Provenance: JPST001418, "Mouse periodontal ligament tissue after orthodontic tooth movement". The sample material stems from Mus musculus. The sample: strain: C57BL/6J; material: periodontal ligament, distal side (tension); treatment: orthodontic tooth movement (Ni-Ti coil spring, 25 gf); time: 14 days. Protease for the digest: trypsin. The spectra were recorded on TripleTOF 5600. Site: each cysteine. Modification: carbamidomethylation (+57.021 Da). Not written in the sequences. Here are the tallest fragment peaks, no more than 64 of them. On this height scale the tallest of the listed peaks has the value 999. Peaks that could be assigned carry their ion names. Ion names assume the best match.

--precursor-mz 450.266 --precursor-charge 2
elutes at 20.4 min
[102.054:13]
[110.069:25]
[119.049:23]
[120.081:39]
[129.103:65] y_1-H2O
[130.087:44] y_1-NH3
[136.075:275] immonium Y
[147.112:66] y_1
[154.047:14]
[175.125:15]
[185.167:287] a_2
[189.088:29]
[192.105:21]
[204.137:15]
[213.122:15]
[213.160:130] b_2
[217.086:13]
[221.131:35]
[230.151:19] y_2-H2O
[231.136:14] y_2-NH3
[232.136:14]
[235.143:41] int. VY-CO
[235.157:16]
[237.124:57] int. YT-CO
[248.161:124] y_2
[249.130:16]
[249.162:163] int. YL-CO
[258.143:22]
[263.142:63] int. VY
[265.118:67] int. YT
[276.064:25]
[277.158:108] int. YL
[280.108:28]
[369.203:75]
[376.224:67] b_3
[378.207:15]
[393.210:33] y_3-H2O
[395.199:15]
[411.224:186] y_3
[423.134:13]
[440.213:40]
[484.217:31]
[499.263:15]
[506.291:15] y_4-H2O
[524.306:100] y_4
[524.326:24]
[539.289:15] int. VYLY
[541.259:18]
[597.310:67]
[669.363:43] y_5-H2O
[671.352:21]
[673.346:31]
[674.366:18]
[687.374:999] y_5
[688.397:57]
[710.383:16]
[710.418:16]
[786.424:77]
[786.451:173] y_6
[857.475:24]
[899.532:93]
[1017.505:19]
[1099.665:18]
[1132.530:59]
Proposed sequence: IVYLYTK - 99%
Modifications: none
Calculated mass: 898.5164 Da
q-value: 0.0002
From protein: Large ribosomal subunit protein eL34 (Rpl34, Q9D1R9)
Species: Mus musculus